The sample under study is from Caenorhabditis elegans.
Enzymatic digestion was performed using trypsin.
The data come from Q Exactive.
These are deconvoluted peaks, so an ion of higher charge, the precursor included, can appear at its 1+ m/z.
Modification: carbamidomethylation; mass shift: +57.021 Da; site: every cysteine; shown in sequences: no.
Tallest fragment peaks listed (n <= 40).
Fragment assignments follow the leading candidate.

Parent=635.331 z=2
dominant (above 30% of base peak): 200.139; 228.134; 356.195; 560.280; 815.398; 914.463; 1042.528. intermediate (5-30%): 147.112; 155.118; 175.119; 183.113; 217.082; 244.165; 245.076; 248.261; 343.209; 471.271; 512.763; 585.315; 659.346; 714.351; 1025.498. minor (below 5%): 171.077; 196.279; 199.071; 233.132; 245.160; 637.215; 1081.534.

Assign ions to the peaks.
[(175.119, "y_1 +R"), (343.209, "y_3 +PA"), (471.271, "y_4 +Q"), (585.315, "y_5 +N"), (714.351, "y_6 +E"), (815.398, "y_7 +T"), (914.463, "y_8 +V"), (1042.528, "y_9 +Q"), (228.134, "b_2 +NL"), (356.195, "b_3 +Q"), (1025.498, "y_9-NH3"), (512.763, "y_9-H2O++"), (200.139, "a_2")]

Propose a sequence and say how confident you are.
NLQVTENQPAR
P(correct): 0.99
Lower-ranked matches: nothing close

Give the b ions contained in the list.
b2 and b3.

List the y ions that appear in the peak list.
y1, y3, y4, y5, y6, y7, y8 and y9.

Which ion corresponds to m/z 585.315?
m/z: 585.315 | Ion: y_5 | Description: the last 5 residues (NQPAR), charge 1+

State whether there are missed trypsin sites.
It has none.